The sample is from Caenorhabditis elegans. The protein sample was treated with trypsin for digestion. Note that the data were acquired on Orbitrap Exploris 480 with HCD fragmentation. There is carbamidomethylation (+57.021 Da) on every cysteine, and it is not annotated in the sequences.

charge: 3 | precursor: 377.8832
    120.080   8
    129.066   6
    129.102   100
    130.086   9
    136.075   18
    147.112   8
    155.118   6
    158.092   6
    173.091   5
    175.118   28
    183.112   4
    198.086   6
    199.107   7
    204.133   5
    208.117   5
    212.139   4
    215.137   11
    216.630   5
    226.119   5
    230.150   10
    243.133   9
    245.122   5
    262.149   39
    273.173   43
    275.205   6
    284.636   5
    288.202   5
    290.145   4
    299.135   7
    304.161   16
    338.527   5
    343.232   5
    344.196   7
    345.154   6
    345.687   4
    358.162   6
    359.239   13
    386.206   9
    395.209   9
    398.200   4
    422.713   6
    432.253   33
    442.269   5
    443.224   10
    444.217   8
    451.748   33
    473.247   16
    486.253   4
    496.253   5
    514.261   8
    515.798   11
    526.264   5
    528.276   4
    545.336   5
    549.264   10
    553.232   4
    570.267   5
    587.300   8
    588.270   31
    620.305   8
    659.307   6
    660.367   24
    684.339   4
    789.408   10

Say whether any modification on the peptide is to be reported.
Modifications to report: none.

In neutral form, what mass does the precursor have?
From (m/z − 1.00728) × 3 we get 1130.628 Da.

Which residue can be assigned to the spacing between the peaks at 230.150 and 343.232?
gap=113.082; residue=leucine or isoleucine (L/I); residue mass=113.084

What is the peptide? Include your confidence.
TKLEDIKER
Est. probability: 0.99
Runners-up: n/a

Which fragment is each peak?
175.118	y1
304.161	y2
432.253	y3
216.630	y3++
545.336	y4
273.173	y4++
660.367	y5
789.408	y6
395.209	y6++
451.748	y7++
515.798	y8++
230.150	b2
343.232	b3
587.300	b5
158.092	y1-NH3
208.117	y3-NH3++
386.206	y6-H2O++
212.139	b2-H2O
570.267	b5-NH3
358.162	int. LED
486.253	int. KLED

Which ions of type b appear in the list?
b2, b3 and b5.